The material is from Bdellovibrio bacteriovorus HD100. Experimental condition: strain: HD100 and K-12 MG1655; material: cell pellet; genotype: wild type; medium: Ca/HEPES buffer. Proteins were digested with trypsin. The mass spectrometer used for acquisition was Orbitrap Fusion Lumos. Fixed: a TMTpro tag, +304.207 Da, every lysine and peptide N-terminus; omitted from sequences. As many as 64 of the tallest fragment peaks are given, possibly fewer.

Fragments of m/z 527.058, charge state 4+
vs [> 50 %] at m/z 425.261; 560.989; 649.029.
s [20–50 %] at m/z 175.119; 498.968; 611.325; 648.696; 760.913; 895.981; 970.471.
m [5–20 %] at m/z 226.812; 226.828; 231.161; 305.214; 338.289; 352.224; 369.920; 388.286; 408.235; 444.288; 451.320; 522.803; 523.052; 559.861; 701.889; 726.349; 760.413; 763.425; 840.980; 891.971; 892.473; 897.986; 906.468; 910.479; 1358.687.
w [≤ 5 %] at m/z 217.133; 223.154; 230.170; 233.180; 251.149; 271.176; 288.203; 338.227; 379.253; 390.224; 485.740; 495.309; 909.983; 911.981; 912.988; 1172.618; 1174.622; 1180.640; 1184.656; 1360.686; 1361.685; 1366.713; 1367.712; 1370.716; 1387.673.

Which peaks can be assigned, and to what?
175.12 y1 +R, 288.20 y2 +L, 425.26 y3 +H, 611.33 y5 +AD, 726.35 y6 +D, 970.47 y8 +PF, 485.74 y8++, 701.89 y9++ +K, 231.16 b1++ +R, 352.22 b3++ +LE, 379.25 b4+++ +K, 498.97 b7+++ +PFD, 840.98 b9++ +AD, 560.99 b9+++, 271.18 y2-NH3, 408.24 y3-NH3, 559.86 b4-NH3++, 522.80 p-NH3++++, 223.15 internal HL-CO, 251.15 internal HL, 305.21 cleaved tag, 523.05 p-NH3++++ 13C

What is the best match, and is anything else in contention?
- RLEKPFDADHLR 99%

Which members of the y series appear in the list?
y1, y2, y3, y5, y6, y8 and y9.